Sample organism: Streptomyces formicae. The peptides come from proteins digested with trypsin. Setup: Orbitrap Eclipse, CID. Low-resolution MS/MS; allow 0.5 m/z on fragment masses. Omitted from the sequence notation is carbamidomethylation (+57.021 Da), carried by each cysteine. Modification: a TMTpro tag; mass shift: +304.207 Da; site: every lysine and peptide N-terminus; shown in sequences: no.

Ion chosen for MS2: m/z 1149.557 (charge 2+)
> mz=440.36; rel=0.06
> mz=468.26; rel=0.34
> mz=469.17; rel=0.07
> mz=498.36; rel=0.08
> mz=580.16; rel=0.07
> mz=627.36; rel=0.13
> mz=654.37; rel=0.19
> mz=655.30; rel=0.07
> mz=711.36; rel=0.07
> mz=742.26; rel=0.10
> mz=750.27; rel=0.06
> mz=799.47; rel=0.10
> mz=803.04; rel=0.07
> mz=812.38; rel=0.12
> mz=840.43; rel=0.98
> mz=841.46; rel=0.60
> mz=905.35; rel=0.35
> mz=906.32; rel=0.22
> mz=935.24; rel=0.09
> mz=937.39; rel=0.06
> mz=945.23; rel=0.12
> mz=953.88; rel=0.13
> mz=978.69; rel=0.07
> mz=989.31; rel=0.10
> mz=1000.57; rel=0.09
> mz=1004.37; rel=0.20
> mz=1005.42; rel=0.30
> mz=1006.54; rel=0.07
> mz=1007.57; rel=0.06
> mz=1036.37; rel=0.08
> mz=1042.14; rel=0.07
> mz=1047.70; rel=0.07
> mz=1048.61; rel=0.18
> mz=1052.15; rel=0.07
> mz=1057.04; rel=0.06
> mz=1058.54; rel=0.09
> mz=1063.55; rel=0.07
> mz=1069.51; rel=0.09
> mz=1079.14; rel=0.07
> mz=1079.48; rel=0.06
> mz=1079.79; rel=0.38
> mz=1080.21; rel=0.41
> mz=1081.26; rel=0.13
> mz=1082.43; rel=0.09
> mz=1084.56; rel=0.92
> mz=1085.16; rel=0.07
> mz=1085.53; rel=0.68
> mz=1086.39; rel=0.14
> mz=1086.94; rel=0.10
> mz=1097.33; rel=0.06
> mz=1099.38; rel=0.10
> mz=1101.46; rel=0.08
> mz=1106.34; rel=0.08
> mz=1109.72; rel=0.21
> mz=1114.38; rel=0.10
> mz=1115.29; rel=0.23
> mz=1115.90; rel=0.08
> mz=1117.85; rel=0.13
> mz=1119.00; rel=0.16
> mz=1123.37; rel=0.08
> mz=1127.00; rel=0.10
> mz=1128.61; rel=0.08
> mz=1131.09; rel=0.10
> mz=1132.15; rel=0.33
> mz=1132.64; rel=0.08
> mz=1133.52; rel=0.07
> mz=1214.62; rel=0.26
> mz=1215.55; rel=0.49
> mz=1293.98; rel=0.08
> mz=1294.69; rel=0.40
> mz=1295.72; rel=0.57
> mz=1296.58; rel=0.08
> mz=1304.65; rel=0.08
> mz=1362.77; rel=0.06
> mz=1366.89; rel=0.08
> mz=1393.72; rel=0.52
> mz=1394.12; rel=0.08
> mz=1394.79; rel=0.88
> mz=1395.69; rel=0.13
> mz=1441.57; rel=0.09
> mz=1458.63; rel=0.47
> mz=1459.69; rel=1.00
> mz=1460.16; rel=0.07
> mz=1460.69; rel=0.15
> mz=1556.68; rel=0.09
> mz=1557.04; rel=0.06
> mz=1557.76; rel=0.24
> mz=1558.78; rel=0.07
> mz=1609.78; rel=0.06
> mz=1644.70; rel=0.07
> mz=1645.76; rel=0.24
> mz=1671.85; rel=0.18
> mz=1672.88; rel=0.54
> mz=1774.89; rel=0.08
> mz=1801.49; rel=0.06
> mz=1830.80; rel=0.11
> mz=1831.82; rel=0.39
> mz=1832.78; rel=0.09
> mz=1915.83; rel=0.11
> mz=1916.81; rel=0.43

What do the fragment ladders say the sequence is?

The neutral mass of the precursor (m/z 1149.557, 2+) is 2297.099 Da.

y ions in order from the C-terminus, measured from water plus a proton (19.018):
y 498.36: +479.34 = a gap of unknown composition
y 627.36: +129.00 = E
y 742.26: +114.90 = D
y 905.35: +163.09 = Y
y 1004.37: +99.02 = V
y 1214.62: +210.25 = a gap that fits L/I + P (order open)
y 1458.63: +244.01 = a gap that fits D + E, or F + P, or L/I + M, or M(+15.99) + P (order open)
y 1644.70: +186.07 = a gap that fits W, or A + D, or E + G, or S + V (order open)
y 1830.80: +186.10 = W
The last y ion falls 467.31 short of MH+, which corresponds to Y with the terminal +304.21

b series, N-terminal residue first, counted from a proton (1.007):
b1 468.26: +467.25 = Y with the terminal +304.21
b2 654.37: +186.11 = W
b3 711.36: +56.99 = G
b4 840.43: +129.07 = E
b5 937.39: +96.96 = P
b6 1084.56: +147.17 = F
b8 1294.69: +210.13 = a gap that fits L/I + P (order open)
b9 1393.72: +99.03 = V
b10 1556.68: +162.96 = Y
b11 1671.85: +115.17 = D
b13 1915.83: +243.98 = a gap that fits D + E, or F + P, or L/I + M, or M(+15.99) + P (order open)
Remainder from the last b ion to MH+ minus water: 364.27 = a gap of unknown composition

Between the cleavages of b 1915.83 and y 498.36, by the precursor mass: 115.08 = D

What the steps support is YWGEPF[210.13]VYDED[364.27]; they leave the rest open.

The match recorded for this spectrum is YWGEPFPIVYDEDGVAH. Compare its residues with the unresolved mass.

The gap of 210.13 is PI, calculated 210.137.
The gap of 364.27 is GVAH, calculated 364.186.
Calculated mass 2297.097 Da; observed 2297.099 Da.

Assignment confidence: secure, 99%
Identified fragments:
440.36 → a1
468.26 → b1
469.17 → b1 isotope
498.36 → y5
627.36 → y6
654.37 → b2
655.30 → b2 isotope
711.36 → b3
742.26 → y7
812.38 → a4
840.43 → b4
841.46 → b4 isotope
905.35 → y8
906.32 → y8 isotope
937.39 → b5
1004.37 → y9
1084.56 → b6
1214.62 → y11
1294.69 → b8
1393.72 → b9
1458.63 → y13
1556.68 → b10
1644.70 → y15
1671.85 → b11
1830.80 → y16
1915.83 → b13